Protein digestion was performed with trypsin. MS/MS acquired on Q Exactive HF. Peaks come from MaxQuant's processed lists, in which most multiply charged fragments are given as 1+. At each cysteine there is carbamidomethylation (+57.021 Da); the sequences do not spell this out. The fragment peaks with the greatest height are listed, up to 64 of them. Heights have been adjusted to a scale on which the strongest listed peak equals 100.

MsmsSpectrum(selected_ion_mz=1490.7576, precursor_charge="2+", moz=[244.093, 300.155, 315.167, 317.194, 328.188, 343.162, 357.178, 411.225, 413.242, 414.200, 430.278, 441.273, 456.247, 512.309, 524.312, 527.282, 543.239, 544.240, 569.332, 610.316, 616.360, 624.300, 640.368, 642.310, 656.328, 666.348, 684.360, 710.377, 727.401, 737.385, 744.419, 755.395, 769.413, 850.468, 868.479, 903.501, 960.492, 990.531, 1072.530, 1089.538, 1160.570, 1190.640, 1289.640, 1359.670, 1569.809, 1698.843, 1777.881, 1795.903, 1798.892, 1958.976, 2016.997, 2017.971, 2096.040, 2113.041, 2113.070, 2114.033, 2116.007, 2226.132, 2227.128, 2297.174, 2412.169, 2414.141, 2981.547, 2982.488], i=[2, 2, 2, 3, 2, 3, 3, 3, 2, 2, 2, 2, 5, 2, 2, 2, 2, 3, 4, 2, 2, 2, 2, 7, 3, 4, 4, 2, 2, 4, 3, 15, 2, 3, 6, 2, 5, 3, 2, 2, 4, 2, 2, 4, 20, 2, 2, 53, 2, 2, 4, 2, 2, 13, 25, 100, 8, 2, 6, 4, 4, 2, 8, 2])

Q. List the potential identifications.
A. GADVLLDALPGYPEPLAQAESEQWLAAR
Reliability: 0.99

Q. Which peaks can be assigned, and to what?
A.
ion	m/z
y16	1795.903
y14	1569.809
b8	755.395
y19	2113.041
b9	868.479
b5	456.247
y8	960.492
b8-H2O	737.385
y12	1359.670
y10	1160.570
y21	2297.174
b7-H2O	666.348
b7	684.360
b6	569.332
y6	744.419
b4	343.162
b9-H2O	850.468
internal PGYPE	544.240
y3	317.194
internal EPLA	411.225
a8	727.401
y17	1958.976
internal LLDA	413.242
y9	1089.538
internal LDA	300.155
a4	315.167
y16-H2O	1777.881
b3	244.093
y15	1698.843
y20	2226.132
internal DVL	328.188
y5	616.360
internal DVLL	441.273
y4	430.278